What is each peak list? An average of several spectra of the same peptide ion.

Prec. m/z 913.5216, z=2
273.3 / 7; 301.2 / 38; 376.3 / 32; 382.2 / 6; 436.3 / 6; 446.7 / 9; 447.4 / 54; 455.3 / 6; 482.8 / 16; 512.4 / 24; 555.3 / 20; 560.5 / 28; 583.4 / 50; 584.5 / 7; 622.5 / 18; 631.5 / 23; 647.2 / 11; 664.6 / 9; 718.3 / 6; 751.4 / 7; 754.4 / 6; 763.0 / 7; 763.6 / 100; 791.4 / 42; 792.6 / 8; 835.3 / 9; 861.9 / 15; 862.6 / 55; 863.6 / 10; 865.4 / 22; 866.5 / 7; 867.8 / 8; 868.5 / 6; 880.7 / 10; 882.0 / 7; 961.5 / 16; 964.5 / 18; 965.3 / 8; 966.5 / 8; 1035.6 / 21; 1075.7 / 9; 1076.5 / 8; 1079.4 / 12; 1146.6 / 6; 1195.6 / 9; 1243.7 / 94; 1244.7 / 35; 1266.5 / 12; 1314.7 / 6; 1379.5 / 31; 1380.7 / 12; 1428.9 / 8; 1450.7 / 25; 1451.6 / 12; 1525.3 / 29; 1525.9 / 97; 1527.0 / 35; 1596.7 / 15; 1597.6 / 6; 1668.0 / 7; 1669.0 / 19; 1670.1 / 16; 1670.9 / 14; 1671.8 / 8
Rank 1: (+229.16)-APGGAPANVAC(+57.02)AIAK(+229.16)
Confidence: 99%
Not ruled out: n/a
Mods: a TMT 6/10/11-plex tag on the N-terminus, carbamidomethylation on C11 and a TMT 6/10/11-plex tag on K15
Share of listed intensity explained: 79%
Bonds covered: 14 of 14
Source protein: Fructokinase-2 (FRK2, Q6XZ78)
Peaks accounted for: y1 376.3; y2 447.4; y3 560.5; y4 631.5; y5 791.4; y6 862.6; y7 961.5; y8 1075.7; y9 1146.6; y10 1243.7; y10 2+ 622.5; y11 1314.7; y13 1428.9; y14 1525.9; y14 2+ 763.6; b1 301.2; b3 455.3; b4 512.4; b5 583.4; b7 751.4; b8 865.4; b9 964.5; b10 1035.6; b11 1195.6; b12 1266.5; b13 1379.5; b14 1450.7; a1 273.3; a5 555.3; b5 isotope 584.5; y5 isotope 792.6; y6 isotope 863.6; b8 isotope 866.5; b9 isotope 965.3; y8 isotope 1076.5; y10 isotope 1244.7; b13 isotope 1380.7; b14 isotope 1451.6; y14 isotope 1527.0

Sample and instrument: The origin of the sample is Zea mays. The fragmentation method was CID. MS2 resolution: low (0.5 m/z tolerance).